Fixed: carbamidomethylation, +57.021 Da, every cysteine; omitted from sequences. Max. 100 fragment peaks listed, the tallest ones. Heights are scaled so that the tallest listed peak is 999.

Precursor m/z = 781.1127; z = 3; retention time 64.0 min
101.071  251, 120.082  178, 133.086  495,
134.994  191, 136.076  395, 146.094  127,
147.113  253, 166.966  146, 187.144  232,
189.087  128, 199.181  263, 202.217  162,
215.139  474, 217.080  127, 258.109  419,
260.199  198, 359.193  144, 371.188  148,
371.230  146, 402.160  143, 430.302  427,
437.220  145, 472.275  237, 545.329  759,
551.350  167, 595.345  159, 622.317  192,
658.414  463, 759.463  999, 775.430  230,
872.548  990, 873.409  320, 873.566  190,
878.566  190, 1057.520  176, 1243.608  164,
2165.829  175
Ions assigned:
m/z 147.11: y1
m/z 260.20: y2
m/z 187.14: y3^2
m/z 430.30: y4
m/z 545.33: y5
m/z 658.41: y6
m/z 759.46: y7
m/z 872.55: y8
m/z 215.14: b2
m/z 359.19: b4
m/z 472.28: b5
m/z 1243.61: b12
m/z 371.23: y7-18^2
m/z 775.43: p-17^3
m/z 189.09: internal-TS
m/z 217.08: internal-SE
m/z 258.11: internal-QE
m/z 402.16: internal-SEAN
m/z 101.07: Imm-Q
Putative peptide: ITSGLSEANIQELLLTLN(deam)GIIK, probability 99%
Bond coverage: 12 of 21; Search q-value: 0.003; From protein: Telomere-associated protein RIF1 (Rif1, Q6PR54); Residues: 88-109; Taxon: Mus musculus; Stretches of unproven order: I1-T2, S3-G4, S6-E12

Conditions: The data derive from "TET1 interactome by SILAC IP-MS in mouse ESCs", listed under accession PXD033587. The sample is from Mus musculus. Sample conditions: material: embryonic stem cells; silac mix: Tet1 FLAG IP (light) vs empty vector IP (heavy). Proteins were digested with trypsin. Mass spectrometer LTQ Orbitrap Velos, fragmentation HCD.